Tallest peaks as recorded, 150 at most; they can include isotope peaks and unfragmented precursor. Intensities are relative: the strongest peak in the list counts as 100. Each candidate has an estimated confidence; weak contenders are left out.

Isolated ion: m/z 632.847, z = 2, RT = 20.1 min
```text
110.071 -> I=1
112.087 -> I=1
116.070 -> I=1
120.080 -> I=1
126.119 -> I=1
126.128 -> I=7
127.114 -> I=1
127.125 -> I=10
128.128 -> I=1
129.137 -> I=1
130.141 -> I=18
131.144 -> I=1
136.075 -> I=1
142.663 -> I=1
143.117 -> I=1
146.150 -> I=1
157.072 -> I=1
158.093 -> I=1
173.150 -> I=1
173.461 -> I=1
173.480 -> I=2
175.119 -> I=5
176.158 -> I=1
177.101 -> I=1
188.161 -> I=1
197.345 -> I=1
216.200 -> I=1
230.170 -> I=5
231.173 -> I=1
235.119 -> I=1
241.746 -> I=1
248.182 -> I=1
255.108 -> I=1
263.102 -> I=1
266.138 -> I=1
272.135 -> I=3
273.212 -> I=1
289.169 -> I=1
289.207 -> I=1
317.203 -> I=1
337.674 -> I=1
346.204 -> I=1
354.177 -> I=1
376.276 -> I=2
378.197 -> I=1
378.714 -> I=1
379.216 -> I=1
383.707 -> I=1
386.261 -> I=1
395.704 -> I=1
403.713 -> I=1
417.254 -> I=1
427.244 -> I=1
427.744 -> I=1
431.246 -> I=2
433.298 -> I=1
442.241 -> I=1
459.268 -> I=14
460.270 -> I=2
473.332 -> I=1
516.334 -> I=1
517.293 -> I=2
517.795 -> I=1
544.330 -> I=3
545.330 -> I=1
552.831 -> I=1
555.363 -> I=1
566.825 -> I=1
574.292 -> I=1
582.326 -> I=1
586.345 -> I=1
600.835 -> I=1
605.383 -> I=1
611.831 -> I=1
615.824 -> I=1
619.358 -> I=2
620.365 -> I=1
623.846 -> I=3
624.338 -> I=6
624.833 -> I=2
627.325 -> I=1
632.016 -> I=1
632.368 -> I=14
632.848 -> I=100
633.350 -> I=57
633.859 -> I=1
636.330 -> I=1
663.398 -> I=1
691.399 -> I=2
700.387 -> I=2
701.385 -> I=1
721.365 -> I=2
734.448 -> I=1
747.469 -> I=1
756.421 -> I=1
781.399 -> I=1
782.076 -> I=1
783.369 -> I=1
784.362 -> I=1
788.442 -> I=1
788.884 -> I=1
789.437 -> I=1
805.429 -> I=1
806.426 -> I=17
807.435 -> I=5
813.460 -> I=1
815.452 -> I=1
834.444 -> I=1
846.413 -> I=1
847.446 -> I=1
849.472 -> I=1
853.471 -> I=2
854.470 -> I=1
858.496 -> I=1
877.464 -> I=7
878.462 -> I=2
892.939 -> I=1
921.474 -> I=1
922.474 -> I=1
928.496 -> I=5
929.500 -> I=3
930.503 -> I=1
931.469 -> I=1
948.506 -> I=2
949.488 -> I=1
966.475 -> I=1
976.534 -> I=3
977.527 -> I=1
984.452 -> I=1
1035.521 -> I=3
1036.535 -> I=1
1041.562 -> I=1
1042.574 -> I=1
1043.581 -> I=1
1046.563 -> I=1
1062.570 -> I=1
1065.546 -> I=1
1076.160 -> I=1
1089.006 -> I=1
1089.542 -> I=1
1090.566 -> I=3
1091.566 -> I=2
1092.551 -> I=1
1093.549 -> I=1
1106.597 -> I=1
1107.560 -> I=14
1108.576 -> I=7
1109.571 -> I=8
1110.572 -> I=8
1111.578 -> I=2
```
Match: [TMT6plex]-SNLFDAVNR
Reliability: 99%
Modifications: a TMT 6/10/11-plex tag on the N-terminus
Calculated monoisotopic mass: 1263.6774 Da
Intensity explained: 67%
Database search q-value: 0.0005
Observed mass: 1263.679 Da
Residues whose order the peaks leave open: none
Annotation: prec^2 = 632.848, prec^2+i = 633.350, reporter ion = 130.141, b5 = 806.426, y4 = 459.268, reporter ion = 127.125, reporter ion = 126.128, b6 = 877.464, prec-NH3^2 = 624.338, tag ion = 230.170, b5+i = 807.435, y1 = 175.119, b3 = 544.330, b7 = 976.534, b8 = 1090.566, prec-H2O^2 = 623.846, y2-NH3 = 272.135, b2 = 431.246, b6+i = 878.462, y4+i = 460.270, b4 = 691.399, y6 = 721.365, b8+i = 1091.566, immonium F = 120.080, y7 = 834.444, b1 = 317.203, a3 = 516.334, y5 = 574.292, y4-NH3 = 442.241, immonium R-NH3 = 112.087, a1 = 289.207, y8-NH3 = 931.469, internal FD = 263.102, a6 = 849.472, tag ion+i = 231.173, reporter ion = 128.128, reporter ion = 129.137, b3+i = 545.330, y1-NH3 = 158.093, reporter ion = 126.119, reporter ion = 131.144
Probable second peptide in the scan: [TMT6plex]-GALDGGLDIPHNEK[TMT6plex], charge 3, m/z 632.02; its peaks: y1 = 376.276, b4 = 586.345, y3 = 619.358, b6 = 700.387, y4 = 756.421, y5 = 853.471, b8 = 928.496

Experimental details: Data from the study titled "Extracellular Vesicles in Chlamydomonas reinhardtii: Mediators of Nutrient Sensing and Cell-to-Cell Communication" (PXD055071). The sample was prepared from Chlamydomonas reinhardtii. Sample conditions: material: extracellular vesicles from culture medium. Proteins were subjected to digestion with trypsin. Spectra were acquired by HCD fragmentation; the instrument was Orbitrap Fusion.